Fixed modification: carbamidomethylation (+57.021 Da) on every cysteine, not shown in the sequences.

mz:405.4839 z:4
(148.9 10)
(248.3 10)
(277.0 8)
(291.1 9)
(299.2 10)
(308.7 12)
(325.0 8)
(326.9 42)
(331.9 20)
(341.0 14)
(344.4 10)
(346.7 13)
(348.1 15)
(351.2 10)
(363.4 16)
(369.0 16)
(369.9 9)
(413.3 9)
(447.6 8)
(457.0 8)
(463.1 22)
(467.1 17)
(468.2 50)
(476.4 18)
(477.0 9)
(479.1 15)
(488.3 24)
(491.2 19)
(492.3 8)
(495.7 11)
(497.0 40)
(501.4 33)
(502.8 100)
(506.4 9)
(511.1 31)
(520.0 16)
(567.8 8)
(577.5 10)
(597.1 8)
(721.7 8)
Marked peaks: y4 = 468.2, y11 2+ = 597.1, y13 3+ = 479.1, y14 3+ = 502.8, b3 = 299.2, b6 2+ = 326.9, b9 2+ = 476.4, b10 2+ = 520.0
Best match: [Acetyl]-AANKPKGQNSLALHK
Confidence: 0.98
Chemical formula: C70H119N23O21
Precursor mass error: +7.0 ppm
Intensity explained: 36%
Bonds covered: 8 of 14
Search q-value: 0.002
Species: Mus musculus

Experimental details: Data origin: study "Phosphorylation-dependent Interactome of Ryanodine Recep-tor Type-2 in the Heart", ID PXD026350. Species sampled: Mus musculus. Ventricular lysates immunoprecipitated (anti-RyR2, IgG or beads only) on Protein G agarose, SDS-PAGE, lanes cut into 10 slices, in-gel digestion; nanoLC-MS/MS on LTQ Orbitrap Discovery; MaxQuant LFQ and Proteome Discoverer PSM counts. Sample details: material: heart ventricle lysate. Enzymatic digestion was performed using trypsin. Fragmentation by CID; spectra measured on LTQ Orbitrap Discovery. Fragments were measured at unit resolution, so match them within 0.5 m/z.